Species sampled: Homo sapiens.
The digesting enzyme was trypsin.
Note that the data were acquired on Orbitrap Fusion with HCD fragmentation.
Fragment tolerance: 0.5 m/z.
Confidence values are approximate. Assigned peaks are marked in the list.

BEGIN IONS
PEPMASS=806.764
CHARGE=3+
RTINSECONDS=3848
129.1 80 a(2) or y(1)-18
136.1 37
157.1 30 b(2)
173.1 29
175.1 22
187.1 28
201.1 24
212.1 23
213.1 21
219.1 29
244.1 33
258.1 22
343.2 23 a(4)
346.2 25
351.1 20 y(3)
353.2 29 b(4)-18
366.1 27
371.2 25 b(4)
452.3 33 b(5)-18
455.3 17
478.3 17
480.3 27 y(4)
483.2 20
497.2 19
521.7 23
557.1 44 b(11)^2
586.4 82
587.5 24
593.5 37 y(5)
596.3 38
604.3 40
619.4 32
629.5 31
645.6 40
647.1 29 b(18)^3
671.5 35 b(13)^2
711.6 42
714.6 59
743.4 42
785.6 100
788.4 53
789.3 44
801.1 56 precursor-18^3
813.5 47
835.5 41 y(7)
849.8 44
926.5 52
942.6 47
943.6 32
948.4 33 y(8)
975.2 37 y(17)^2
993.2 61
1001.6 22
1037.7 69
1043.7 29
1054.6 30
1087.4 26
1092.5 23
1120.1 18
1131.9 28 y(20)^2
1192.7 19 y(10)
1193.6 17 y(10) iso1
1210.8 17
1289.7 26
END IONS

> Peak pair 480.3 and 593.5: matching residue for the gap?
Here the gap is 113.2, a match for leucine or isoleucine (L/I) with its residue mass of 113.1.

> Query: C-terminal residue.
Lysine, written K.

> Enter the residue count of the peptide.
The peptide is 22 residues long.

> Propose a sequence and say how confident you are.
GVITVKDGKTLNDELEIIEGM[Oxidation]K, firm